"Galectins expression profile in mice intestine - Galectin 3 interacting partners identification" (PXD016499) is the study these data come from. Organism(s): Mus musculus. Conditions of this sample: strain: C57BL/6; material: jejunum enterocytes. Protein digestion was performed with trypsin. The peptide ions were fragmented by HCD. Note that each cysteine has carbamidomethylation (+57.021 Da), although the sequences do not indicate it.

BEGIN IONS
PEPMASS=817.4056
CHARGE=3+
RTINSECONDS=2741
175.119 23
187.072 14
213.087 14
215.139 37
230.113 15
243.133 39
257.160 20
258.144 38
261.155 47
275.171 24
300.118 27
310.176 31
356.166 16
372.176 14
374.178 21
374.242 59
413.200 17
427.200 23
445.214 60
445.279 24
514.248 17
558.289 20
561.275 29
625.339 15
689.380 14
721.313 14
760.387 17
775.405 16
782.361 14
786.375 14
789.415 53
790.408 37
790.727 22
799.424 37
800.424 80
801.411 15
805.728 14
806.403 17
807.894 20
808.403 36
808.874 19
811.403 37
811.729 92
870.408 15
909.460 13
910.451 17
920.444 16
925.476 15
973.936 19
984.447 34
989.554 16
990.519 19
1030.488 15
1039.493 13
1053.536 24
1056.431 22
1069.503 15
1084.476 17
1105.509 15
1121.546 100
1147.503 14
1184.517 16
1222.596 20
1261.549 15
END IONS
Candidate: QTLEEHYGDKPVGM(ox)GGTFIVQK (confidence 0.90)
Modified residues: oxidation on M14
Molecular formula: C108H168N28O35S
Error: +0.1 ppm
Intensity explained: 29%
Observed mass: 2449.195 Da
Residues the ladder does not order: Q1-T2, L3-E5, H6-Y7, G8-D9, P11-V12, G13-I19, Q21-K22
Peak labels:
- y2, 275.171
- y3, 374.242
- y10, 1053.536
- y12(2+), 625.339
- y13(2+), 689.380
- y15(2+), 775.405
- y17(2+), 925.476
- b2, 230.113
- y2-18, 257.160
- y2-17, 258.144
- b2-17, 213.087
- b6-17, 721.313
- b9-17, 1056.431
- b10-17, 1184.517
- b18-17(2+), 973.936
- b19-17(2+), 1030.488
- parent-18(3+), 811.403
- parent-17(3+), 811.729
- internal LEE, 372.176